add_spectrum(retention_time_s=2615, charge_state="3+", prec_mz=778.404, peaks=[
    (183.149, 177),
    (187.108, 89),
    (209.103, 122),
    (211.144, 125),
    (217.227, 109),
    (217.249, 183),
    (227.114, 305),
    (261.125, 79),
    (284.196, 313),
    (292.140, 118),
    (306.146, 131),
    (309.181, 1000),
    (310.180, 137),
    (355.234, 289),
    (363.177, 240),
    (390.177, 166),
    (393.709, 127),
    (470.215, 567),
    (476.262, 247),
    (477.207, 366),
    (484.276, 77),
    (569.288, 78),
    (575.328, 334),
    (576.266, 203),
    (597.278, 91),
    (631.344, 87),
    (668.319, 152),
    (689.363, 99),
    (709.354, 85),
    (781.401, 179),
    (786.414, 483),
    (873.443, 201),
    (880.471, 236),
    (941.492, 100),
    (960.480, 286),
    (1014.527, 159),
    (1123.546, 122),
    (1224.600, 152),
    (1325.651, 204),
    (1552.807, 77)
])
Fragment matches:
- 183.149: internal-PI-CO
- 187.108: internal-VS
- 209.103: y2-H2O
- 211.144: internal-PI
- 227.114: y2
- 261.125: internal-YP
- 284.196: internal-AIV
- 292.140: internal-PGH
- 306.146: b3
- 363.177: internal-PGHA
- 390.177: y3
- 393.709: y7++
- 476.262: internal-PGHAI
- 477.207: y4
- 569.288: a6
- 575.328: internal-PGHAIV
- 597.278: b6
- 631.344: internal-PIVSYA
- 668.319: b7
- 689.363: y6
- 781.401: b8
- 786.414: y7
- 873.443: y8
- 880.471: b9
- 960.480: y9
- 1014.527: y19++
- 1123.546: y10
- 1224.600: y11
- 1325.651: y12
- 1552.807: y14
Plausible peptides: {"AAYPGHAIVKTTYSSPIVSYAH": "99%"}
Molecular formula: C108H161N27O31
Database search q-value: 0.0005
Species: Hermetia illucens
Observed mass: 2332.190 Da

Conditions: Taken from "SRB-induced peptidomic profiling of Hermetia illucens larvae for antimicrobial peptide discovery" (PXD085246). Sample source (organism): Hermetia illucens. The study looks for antimicrobial peptides that black soldier fly larvae make when challenged with the sulfate-reducing bacterium Desulfovibrio vulgaris. Fifth-instar larvae injected with D. vulgaris were compared with untreated control larvae by peptidomics, and upregulated peptides were screened as antimicrobial candidates. Recorded for this sample: material: whole larvae; time: fifth-instar larvae, 24 h after challenge; treatment: untreated control; extract: 8 M urea lysate, ultrafiltration filtrate (peptides). Peptides analyzed as is, no protease digest. Spectra from Q Exactive HF-X, fragmentation method HCD.